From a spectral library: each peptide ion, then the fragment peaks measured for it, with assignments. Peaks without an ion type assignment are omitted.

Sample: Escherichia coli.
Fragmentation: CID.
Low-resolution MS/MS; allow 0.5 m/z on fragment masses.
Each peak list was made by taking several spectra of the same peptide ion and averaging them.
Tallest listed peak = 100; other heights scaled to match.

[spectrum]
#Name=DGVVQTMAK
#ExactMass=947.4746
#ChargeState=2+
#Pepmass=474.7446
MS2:
(173.2 | 3) b2,
(218.3 | 3) y2,
(244.1 | 9) a3,
(272.2 | 29) b3,
(339.3 | 3) y6++,
(349.3 | 3) y3,
(353.1 | 2) b4-H2O,
(371.0 | 11) b4,
(372.1 | 1) b4 isotope,
(388.8 | 5) y7++,
(450.2 | 12) y4,
(499.2 | 2) b5,
(560.3 | 4) y5-H2O,
(578.2 | 36) y5,
(579.2 | 8) y5 isotope,
(582.4 | 2) b6-H2O,
(677.3 | 100) y6,
(678.3 | 22) y6 isotope,
(713.3 | 3) b7-H2O,
(731.4 | 3) b7,
(776.5 | 4) y7,
(777.4 | 1) y7 isotope,
(784.4 | 3) b8-H2O,
(802.4 | 5) b8,
(803.4 | 1) b8 isotope
Match confidence: confident